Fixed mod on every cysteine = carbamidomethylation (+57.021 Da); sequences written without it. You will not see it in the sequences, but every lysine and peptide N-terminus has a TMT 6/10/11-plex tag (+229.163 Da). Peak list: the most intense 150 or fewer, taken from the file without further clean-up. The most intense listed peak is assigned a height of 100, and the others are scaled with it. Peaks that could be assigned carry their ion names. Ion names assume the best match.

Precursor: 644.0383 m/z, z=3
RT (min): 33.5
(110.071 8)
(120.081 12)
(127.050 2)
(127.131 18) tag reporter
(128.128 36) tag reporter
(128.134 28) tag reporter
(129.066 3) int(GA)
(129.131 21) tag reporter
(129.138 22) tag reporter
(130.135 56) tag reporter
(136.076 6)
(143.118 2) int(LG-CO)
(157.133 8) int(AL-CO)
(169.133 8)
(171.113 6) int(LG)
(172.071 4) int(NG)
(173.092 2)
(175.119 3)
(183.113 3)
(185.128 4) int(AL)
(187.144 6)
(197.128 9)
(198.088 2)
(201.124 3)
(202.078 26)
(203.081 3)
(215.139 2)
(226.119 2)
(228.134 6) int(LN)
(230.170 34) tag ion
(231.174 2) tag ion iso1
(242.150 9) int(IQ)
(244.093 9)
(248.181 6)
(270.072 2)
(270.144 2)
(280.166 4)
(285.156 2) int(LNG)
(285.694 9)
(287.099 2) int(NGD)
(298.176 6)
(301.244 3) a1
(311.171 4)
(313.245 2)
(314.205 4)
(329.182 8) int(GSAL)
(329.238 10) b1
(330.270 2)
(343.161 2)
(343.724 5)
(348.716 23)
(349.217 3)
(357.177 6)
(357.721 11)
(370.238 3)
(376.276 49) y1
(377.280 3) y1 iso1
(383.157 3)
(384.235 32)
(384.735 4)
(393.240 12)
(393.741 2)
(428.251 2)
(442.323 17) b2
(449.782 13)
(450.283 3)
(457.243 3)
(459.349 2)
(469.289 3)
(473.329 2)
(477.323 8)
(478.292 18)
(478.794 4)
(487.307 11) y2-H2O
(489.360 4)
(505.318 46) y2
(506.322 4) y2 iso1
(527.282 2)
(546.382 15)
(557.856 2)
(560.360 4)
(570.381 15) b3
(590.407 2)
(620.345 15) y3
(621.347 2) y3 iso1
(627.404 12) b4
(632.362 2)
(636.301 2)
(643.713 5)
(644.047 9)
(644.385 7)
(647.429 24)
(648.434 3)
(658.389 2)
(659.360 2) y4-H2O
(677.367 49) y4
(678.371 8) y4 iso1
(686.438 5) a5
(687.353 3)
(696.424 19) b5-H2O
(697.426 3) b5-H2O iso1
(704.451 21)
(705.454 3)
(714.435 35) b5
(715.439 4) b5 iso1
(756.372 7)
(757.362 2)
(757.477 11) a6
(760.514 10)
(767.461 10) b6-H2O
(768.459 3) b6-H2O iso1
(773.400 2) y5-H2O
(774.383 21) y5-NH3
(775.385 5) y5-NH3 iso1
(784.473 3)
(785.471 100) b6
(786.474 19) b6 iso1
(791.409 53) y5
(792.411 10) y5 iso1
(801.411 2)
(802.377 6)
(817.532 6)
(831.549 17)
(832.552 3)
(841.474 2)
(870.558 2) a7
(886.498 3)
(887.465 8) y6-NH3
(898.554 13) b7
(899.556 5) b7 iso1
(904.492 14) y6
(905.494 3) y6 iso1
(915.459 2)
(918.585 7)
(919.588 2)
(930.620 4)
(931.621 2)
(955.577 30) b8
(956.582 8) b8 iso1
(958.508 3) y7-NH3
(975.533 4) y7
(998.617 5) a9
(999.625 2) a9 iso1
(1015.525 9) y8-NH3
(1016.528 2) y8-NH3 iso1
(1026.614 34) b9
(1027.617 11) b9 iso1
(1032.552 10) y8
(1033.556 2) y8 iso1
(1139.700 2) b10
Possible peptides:
  VIQGSALGALNGDEK (confident, 99%)
Chemical formula: C78[13C]8H146N20[15N]2O27
Monoisotopic mass: 1929.0937 Da
Error: -0.3 ppm
Matched intensity: 66%
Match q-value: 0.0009
Source protein: Elongation factor Tu (tuf, A0A0N0ZV85)
Position in protein: 170-184

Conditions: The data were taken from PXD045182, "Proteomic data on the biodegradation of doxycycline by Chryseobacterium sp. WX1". Sample source (organism): Chryseobacterium sp. P567. Sample conditions: strain: WX1; material: cells; time: 24 h; medium: doxycycline degradation medium. The sample was digested using trypsin. Mass spectrometer: Orbitrap Exploris 480. Fragmentation method: HCD.